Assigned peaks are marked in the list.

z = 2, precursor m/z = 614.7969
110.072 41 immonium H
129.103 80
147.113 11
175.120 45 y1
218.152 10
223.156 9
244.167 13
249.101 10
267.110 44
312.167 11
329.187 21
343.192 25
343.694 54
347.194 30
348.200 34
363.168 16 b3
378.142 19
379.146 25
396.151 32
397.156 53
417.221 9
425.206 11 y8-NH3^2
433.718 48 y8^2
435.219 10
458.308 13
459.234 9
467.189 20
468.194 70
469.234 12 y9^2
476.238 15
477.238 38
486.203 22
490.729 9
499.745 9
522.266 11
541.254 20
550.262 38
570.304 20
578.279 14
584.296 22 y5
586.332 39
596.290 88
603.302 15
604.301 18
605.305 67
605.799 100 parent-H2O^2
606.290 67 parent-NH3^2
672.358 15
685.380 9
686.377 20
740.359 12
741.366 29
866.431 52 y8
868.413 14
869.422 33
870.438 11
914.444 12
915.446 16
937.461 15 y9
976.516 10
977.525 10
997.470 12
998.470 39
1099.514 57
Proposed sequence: QYAPGQHGQSR - 90%
PTMs: none | Precursor mass error: +3.9 ppm | Explained intensity: 24% | Bonds covered: 4 of 10 | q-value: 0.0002 | Source protein: Small ribosomal subunit protein uS4 (rpsD, A0A8S0XVB0) | Location: 37-47 | Taxon: Acididesulfobacillus acetoxydans
Further peaks fit a co-eluting peptide: KTEGAHWQNR (2+, m/z 613.81): y3 417.22, y4 603.30, y5 740.36, y8 997.47

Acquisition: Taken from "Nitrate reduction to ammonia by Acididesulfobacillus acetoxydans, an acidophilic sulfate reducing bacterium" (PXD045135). Taxonomy: Acididesulfobacillus acetoxydans. Sample conditions: strain: DSM 29876; material: cells; medium: anoxic basal medium with glycerol and yeast extract; time: mid-exponential phase; treatment: sulfate as electron acceptor (20 mM sulfate). Protease used: trypsin. Instrument: Orbitrap Exploris 480, HCD.